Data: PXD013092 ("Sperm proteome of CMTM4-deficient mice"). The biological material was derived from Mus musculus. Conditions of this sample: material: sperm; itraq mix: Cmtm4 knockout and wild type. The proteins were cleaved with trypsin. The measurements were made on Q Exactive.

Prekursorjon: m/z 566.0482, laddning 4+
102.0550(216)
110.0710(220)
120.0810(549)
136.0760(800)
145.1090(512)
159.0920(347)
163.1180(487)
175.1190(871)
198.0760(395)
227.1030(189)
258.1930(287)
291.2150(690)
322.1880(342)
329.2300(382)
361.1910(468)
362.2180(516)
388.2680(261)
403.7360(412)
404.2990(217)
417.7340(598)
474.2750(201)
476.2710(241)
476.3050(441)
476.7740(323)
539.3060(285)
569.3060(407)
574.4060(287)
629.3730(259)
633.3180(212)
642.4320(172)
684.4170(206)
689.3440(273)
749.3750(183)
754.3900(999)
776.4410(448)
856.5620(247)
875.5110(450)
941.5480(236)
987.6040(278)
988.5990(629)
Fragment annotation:
  175.1190 y1 +R
  322.1880 y2 +F
  362.2180 y4^2 +K(+144.10)E
  476.2710 y6^2 +LD
  569.3060 y8^2 +AD
  258.1930 b1 +(+144.10)-L
  329.2300 b2 +A
  754.3900 b5 +FYD
  689.3440 y10-NH3^2
  102.0550 immonium E
  120.0810 immonium F
  136.0760 immonium Y
  145.1090 whole tag
Possible sequences:
1. (+144.10)-LAFYDLQEADLDK(+144.10)EFR (prob. 0.99)
Mods: an iTRAQ 4-plex tag on the N-terminus and an iTRAQ 4-plex tag on K13
Chemical formula: C98[13C]6H157N23[15N]2O31
Explained intensity: 41%
Backbone bonds with an ion: 8 of 15
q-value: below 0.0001
Protein: 2-oxoglutarate dehydrogenase-like, mitochondrial (Ogdhl, B2RXT3)
Location: 159-174
Organism: Mus musculus
Measured neutral mass: 2260.164 Da
Stretches of unproven order: F3-D5, L6-E8, A9-D10, L11-D12, K13-E14